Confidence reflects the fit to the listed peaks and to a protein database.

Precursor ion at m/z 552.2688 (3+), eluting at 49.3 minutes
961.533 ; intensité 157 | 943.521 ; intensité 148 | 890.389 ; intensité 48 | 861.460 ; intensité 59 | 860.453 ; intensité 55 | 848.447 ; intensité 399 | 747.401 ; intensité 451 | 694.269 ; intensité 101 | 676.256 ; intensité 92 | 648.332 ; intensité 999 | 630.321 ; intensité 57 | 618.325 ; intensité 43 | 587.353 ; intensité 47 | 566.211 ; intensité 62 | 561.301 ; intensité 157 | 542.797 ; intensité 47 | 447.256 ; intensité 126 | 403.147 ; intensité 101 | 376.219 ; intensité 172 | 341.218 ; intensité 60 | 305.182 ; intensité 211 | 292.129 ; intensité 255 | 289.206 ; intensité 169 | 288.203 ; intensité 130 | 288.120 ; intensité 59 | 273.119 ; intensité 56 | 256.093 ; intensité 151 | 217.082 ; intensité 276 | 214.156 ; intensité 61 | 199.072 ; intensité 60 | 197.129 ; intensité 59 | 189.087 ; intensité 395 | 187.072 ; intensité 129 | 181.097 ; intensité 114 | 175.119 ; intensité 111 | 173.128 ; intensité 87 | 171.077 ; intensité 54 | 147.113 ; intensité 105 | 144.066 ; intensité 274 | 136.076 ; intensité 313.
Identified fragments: 136.076 imm(Y), 147.113 y1, 187.072 GE internal, 189.087 a2, 199.072 b2-H2O, 217.082 b2, 256.093 b3-H2O, 273.119 SNA internal, 288.120 TGE internal, 292.129 YQ internal, 305.182 y3, 376.219 y4, 403.147 b4, 447.256 y5, 561.301 y6, 566.211 b5, 630.321 y7-H2O, 648.332 y7, 676.256 b6-H2O, 694.269 b6, 747.401 y8, 848.447 y9, 890.389 b8-H2O, 943.521 y10-H2O, 961.533 y10
Putative peptide: DTGEYQLTVSNAAGTK 0.99
Chemical formula: C69H111N19O28
Calculated monoisotopic mass: 1653.7846 Da
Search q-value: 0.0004
Source protein: Titin (Ttn, A2ASS6)
Protein's organism: Mus musculus
Measured neutral mass: 1653.785 Da

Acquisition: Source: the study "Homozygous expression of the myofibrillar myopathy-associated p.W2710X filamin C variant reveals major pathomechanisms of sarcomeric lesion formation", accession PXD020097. Material from Mus musculus was analysed. Laser microdissection of type I and II soleus fiber sarcoplasm; formic acid lysis, reduction/alkylation, tryptic digestion; ~200 ng peptides on UltiMate 3000 nano LC coupled to Q Exactive, label-free DDA; Mascot search, spectral counting. Sample conditions: material: soleus muscle fiber sarcoplasm, laser-microdissected; extract: tryptic digest. Protein cleavage by trypsin. The instrument used was Q Exactive.